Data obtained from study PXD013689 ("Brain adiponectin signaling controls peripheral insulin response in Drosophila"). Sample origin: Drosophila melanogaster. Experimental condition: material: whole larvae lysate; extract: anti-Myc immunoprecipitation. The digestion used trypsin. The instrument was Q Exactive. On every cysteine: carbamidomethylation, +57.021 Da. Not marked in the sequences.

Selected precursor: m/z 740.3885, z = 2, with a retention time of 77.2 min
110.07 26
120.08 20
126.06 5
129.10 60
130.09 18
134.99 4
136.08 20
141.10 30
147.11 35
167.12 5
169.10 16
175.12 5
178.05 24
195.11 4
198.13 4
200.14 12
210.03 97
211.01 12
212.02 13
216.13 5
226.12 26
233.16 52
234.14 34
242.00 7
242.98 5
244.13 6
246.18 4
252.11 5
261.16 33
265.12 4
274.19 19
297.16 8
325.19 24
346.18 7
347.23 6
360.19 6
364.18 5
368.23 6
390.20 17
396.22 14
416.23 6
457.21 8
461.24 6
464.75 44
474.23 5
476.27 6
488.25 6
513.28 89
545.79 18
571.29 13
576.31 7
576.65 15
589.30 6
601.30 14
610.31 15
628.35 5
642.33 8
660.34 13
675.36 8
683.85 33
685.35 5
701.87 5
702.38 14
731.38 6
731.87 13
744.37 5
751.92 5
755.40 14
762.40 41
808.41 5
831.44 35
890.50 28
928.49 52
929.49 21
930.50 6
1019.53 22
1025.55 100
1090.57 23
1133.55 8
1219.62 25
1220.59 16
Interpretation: LFEAEKSAQELSK
Est. probability: 99%
Mods: none
Elemental formula: C65H106N16O23
Bonds covered: 11 of 12
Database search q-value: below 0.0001
Measured neutral mass: 1478.762 Da
Order not shown by the fragments: A8-Q9
Peak labels: 147.11 y1, 234.14 y2, 347.23 y3, 476.27 y4, 675.36 y6, 762.40 y7, 890.50 y8, 1019.53 y9, 1090.57 y10, 545.79 y10 2+, 1219.62 y11, 610.31 y11 2+, 683.85 y12 2+, 261.16 b2, 390.20 b3, 461.24 b4, 1133.55 b10, 129.10 y1-H2O, 130.09 y1-NH3, 216.13 y2-H2O, 601.30 y11-H2O 2+, 233.16 a2, 731.38 p-H2O 2+, 731.87 p-NH3 2+, 120.08 imm(F)